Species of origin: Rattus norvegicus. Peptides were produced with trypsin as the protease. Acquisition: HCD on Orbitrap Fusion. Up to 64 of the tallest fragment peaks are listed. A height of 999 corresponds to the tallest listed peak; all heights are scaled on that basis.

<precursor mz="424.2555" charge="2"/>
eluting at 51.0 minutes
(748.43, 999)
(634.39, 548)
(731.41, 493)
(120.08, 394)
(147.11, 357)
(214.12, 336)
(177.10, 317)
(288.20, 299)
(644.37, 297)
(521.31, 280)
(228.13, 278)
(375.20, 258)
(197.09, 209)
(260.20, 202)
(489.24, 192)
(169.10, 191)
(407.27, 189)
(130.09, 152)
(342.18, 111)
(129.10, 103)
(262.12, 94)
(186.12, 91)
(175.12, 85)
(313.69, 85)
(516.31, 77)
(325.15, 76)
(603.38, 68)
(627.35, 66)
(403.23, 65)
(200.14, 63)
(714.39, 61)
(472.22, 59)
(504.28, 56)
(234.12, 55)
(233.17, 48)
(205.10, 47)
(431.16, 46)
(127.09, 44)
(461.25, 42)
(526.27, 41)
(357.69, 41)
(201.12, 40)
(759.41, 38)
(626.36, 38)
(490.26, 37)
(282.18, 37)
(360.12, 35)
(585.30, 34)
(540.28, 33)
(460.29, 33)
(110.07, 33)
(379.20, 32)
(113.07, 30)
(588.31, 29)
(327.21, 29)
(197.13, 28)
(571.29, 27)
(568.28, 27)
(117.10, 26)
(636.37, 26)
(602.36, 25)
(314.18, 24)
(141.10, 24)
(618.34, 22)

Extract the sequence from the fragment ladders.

The 2+ precursor at m/z 424.2555 corresponds to a neutral mass of 846.496 Da.

With water plus a proton (19.018) as the starting point, the y ladder from the C-terminus reads:
y1 147.11: +128.09 = K
y2 260.20: +113.09 = L/I
y3 407.27: +147.07 = F
y4 521.31: +114.04 = N
y5 634.39: +113.08 = L/I
y6 748.43: +114.04 = N
Between the last y ion and the whole peptide (MH+): 99.07 = V

b series read N-terminus first; origin at a proton (1.007):
b2 214.12: +213.11 = maybe G + R, or N + V; order not shown
b3 327.21: +113.09 = L/I
b5 588.31: +261.10 = maybe F + N; order not shown
Step from the last b ion to MH+ less water: 241.18 = maybe K + L/I; order not shown

It matches VNLNFIK, which is 846.496 Da by calculation. The ladders do not distinguish L from I.

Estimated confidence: 99%
Labelled peaks:
120.08 immonium F
129.10 y1-H2O
130.09 y1-NH3
147.11 y1
186.12 a2
197.09 b2-NH3
200.14 int NL-CO
214.12 b2
228.13 int NL
234.12 int NF-CO
260.20 y2
262.12 int NF
327.21 b3
342.18 int NLN
375.20 int LNF
407.27 y3
489.24 int NLNF
504.28 y4-NH3
521.31 y4
571.29 b5-NH3
588.31 b5
634.39 y5
731.41 y6-NH3
748.43 y6